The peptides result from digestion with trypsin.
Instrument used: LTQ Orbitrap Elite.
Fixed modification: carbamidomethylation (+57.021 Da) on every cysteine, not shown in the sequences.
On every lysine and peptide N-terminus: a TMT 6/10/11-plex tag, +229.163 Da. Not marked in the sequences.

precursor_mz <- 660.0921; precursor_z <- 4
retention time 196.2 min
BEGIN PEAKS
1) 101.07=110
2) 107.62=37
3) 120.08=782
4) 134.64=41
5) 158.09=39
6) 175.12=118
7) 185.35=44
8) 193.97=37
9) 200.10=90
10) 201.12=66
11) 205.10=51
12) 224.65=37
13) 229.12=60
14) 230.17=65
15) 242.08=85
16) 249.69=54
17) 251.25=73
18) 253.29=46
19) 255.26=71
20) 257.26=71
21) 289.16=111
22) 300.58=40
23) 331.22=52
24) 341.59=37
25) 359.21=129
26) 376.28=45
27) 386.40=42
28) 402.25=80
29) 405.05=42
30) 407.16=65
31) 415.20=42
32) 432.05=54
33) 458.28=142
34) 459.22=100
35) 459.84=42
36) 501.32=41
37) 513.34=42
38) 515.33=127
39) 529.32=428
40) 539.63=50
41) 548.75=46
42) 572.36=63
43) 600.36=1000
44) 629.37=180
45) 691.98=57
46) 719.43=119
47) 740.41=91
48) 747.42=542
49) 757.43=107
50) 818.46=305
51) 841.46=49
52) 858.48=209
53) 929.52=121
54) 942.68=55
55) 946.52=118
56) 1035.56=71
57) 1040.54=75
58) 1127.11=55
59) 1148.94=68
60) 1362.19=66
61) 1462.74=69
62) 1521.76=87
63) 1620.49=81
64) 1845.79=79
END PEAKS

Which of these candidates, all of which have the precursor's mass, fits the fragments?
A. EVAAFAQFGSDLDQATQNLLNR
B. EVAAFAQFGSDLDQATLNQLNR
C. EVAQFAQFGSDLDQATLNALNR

Answer: A
How many b and y ions match? 15 for A, 13 for B and 6 for C.

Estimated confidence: 99%
Fragment matches: 175.12 = y1; 289.16 = y2; 402.25 = y3; 515.33 = y4; 629.37 = y5; 757.43 = y6; 858.48 = y7; 929.52 = y8; 359.21 = b1; 458.28 = b2; 529.32 = b3; 600.36 = b4; 747.42 = b5; 818.46 = b6; 946.52 = b7; 158.09 = y1-NH3; 740.41 = y6-NH3; 841.46 = y7-NH3; 1040.54 = y9-NH3; 331.22 = a1; 501.32 = a3; 572.36 = a4; 719.43 = a5; 200.10 = internal AQ; 201.12 = internal DL-CO; 205.10 = internal FG; 229.12 = internal DL; 407.16 = internal FGSD; 415.20 = internal ATQN; 101.07 = Imm-Q; 120.08 = Imm-F; 230.17 = cleaved tag